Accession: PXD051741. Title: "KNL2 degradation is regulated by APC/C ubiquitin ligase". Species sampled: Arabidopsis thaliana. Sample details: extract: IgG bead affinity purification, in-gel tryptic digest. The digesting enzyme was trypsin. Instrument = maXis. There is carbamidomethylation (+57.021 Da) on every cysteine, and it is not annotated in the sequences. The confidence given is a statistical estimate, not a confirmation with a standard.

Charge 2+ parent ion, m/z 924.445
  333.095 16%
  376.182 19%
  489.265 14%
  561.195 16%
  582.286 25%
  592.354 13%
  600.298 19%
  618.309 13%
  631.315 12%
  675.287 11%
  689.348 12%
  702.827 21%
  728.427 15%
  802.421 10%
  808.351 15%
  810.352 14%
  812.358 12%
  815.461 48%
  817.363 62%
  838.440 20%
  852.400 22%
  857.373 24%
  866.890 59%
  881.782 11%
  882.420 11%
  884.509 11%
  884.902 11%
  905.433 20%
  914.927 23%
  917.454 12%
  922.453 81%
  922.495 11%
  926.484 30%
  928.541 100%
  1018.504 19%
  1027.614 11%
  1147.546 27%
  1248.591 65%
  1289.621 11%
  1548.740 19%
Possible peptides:
1. (ac)-EKSNVTETDIAEINDK 0.60
2. EK(ac)SNVTETDIAEINDK 0.20
The peaks do not settle the modification site.
Observed mass: 1846.875 Da
Ion assignments under the best match: y(11)+ 1248.591, y(10)+ 1147.546, b(5)-H2O+ 582.286, y(14)+ 1548.740, y(3)+ 376.182, b(5)+ 600.298, y(9)+ 1018.504, y(4)+ 489.265, y(5)+ 618.309, y(6)+ 689.348, y(8)+ 917.454, y(7)+ 802.421